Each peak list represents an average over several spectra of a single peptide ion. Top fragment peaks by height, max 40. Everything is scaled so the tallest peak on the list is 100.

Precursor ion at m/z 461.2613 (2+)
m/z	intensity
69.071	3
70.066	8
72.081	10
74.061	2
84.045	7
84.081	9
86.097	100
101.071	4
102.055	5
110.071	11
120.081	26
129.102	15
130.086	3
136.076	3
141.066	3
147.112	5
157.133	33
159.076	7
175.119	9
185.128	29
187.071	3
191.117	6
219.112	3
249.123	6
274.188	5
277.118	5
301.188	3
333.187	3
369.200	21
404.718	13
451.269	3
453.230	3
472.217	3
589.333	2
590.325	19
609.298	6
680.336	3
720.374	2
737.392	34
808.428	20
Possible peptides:
1) IAFESARK (very strong)
PTMs: none; Calculated mass: 920.5080 Da; Share of listed intensity explained: 81%; Order not shown by the fragments: E4-R7
Labelled peaks:
69.071	3	unknown
70.066	8	unknown
72.081	10	unknown
74.061	2	unknown
84.045	7	imm E-H2O
84.081	9	imm K-NH3
86.097	100	imm L/I
101.071	4	unknown
102.055	5	imm E
110.071	11	unknown
120.081	26	imm F
129.102	15	y1-H2O+
130.086	3	y1-NH3+
136.076	3	unknown
141.066	3	int(SA-H2O)
147.112	5	y1+
157.133	33	a2+
159.076	7	int(SA)
175.119	9	unknown
185.128	29	b2+
187.071	3	unknown
191.117	6	int(AF-CO)
219.112	3	int(AF)
249.123	6	int(FE-CO)
274.188	5	unknown
277.118	5	int(FE)
301.188	3	unknown
333.187	3	unknown
369.200	21	y6++
404.718	13	y7++
451.269	3	unknown
453.230	3	unknown
472.217	3	unknown
589.333	2	unknown
590.325	19	y5+
609.298	6	unknown
680.336	3	unknown
720.374	2	unknown
737.392	34	y6+
808.428	20	y7+

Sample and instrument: The sample was taken from Escherichia coli. MS/MS fragmentation: HCD.